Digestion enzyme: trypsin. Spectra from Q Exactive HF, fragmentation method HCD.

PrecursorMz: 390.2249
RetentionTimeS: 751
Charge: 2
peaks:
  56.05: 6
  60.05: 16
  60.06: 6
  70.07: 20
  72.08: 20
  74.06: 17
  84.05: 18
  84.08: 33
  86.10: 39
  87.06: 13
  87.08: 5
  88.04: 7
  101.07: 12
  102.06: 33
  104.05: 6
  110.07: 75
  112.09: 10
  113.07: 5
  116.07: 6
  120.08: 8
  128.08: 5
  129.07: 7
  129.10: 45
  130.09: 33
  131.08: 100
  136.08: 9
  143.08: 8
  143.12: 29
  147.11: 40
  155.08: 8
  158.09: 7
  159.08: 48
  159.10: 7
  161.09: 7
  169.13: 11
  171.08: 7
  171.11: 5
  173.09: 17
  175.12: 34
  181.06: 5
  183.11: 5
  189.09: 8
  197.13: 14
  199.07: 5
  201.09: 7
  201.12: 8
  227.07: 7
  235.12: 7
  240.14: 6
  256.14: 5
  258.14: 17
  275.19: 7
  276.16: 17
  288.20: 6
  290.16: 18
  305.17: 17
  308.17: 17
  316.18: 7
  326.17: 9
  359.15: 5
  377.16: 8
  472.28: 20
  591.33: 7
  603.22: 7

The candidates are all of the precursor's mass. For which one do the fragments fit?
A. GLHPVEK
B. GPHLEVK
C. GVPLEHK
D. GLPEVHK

Answer: A

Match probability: 90%
Ions assigned:
ion	m/z
P immonium	70.07
V immonium	72.08
E-H2O immonium	84.05
K-NH3 immonium	84.08
L/I immonium	86.10
E immonium	102.06
H immonium	110.07
y1-H2O	129.10
y1-NH3	130.09
a2	143.12
y1	147.11
b2	171.11
y2-H2O	258.14
y2	276.16
b3-H2O	290.16
y5^2	305.17
b3	308.17
PVE internal	326.17
y4	472.28
y5-H2O	591.33